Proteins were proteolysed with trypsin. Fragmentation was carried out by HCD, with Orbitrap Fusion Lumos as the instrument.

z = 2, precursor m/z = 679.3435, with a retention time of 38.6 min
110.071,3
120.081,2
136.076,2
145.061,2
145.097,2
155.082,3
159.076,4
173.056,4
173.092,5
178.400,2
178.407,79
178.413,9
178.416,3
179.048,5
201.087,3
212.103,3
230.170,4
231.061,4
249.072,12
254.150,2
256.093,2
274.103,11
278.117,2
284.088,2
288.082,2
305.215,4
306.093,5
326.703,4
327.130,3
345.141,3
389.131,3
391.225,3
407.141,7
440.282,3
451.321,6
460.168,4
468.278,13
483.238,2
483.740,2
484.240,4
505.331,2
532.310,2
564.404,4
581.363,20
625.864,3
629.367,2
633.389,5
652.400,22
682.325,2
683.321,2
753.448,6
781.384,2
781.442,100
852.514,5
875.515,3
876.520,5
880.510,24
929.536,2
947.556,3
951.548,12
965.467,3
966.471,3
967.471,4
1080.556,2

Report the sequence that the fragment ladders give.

A neutral mass of 1356.672 Da follows from the precursor at m/z 679.3435 with charge 2+.

Starting from water plus a proton (19.018), the y series reads from the C-terminus:
y2 249.072: +230.054 = perhaps D + D
y3 306.093: +57.021 = G
y4 407.141: +101.048 = T
Interval from the last y ion to the full peptide (MH+): 950.54 = a gap, left open

b series, reading in from the N-terminus, initial value a proton (1.007):
b1 468.278: +467.271 = Y with the terminal +304.21
b2 581.363: +113.085 = L/I
b3 652.400: +71.037 = A
b4 781.442: +129.042 = E
b5 880.510: +99.068 = V
b6 951.548: +71.038 = A

Result: (tmtpro)-YLAEVATG[230.054], incomplete where a mass is shown. Any L could be I.

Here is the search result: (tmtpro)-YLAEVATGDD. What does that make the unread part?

230.054: DD, 230.054 by calculation
The whole peptide comes to 1356.673 Da, against 1356.672 measured.

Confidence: 0.99
Fragment annotation: y2 249.072; y3 306.093; y4 407.141; b1 468.278; b2 581.363; b3 652.400; b4 781.442; b5 880.510; b6 951.548; y2-H2O 231.061; y3-H2O 288.082; y4-H2O 389.131; y5-H2O 460.168; a1 440.282; a4 753.448; a5 852.514; GD-CO internal 145.061; AT-CO internal 145.097; AT-H2O internal 155.082; TG internal 159.076; GD internal 173.056; AT internal 173.092; AE internal 201.087; TGD-H2O internal 256.093; TGD internal 274.103; ATGD internal 345.141; imm. Y 136.076; cleaved tag 305.215